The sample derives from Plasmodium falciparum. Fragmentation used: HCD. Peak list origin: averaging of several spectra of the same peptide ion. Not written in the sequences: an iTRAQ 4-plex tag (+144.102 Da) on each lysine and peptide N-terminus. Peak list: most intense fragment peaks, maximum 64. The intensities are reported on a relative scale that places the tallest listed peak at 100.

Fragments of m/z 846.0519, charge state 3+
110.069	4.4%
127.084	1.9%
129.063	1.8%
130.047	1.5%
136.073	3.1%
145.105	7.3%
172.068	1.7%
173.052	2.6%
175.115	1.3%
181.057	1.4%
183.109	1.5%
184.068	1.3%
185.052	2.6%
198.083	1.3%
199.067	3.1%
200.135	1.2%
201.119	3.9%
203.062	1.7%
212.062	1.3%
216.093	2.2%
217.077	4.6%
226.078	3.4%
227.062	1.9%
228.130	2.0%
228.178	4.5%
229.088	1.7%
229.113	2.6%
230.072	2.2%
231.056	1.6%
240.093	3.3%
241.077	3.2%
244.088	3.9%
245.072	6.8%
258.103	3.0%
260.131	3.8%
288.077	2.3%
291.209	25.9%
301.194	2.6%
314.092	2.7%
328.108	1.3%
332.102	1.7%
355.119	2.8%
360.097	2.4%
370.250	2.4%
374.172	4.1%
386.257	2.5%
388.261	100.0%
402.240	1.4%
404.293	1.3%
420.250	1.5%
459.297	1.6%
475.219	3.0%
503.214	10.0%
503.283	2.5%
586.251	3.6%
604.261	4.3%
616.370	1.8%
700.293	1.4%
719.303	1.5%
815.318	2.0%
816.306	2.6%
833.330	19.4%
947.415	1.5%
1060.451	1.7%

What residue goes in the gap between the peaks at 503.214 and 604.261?
A gap of 101.047 fits threonine (T), residue mass 101.048.

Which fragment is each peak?
291.21 -> y1; 388.26 -> y2; 503.28 -> y3; 616.37 -> y4; 260.13 -> b1; 374.17 -> b2; 503.21 -> b3; 604.26 -> b4; 833.33 -> b6; 1060.45 -> b8; 370.25 -> y2-H2O; 586.25 -> b4-H2O; 700.29 -> b5-H2O; 815.32 -> b6-H2O; 816.31 -> b6-NH3; 475.22 -> a3; 172.07 -> int. NG; 173.05 -> int. GD; 198.08 -> int. TN-H2O; 199.07 -> int. DT-H2O; 200.14 -> int. LN-CO; 201.12 -> int. DL-CO; 203.06 -> int. DD-CO; 216.09 -> int. TN; 217.08 -> int. DT; 226.08 -> int. NE-H2O; 227.06 -> int. DE-H2O; 228.13 -> int. LN; 229.11 -> int. DL; 230.07 -> int. ND; 231.06 -> int. DD; 244.09 -> int. NE; 245.07 -> int. DE; 288.08 -> int. GDD; 314.09 -> int. DTD-H2O; 332.10 -> int. DTD; 360.10 -> int. DDE; 145.11 -> tag ion

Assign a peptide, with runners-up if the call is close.
DNETNDLNGDDEDTDIIDPK (confident)

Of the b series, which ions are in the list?
b1, b2, b3, b4, b6 and b8.

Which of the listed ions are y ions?
y1, y2, y3 and y4.

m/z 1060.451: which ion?
m/z 1060.451 = b8; the first 8 residues (DNETNDLN), charge 1+.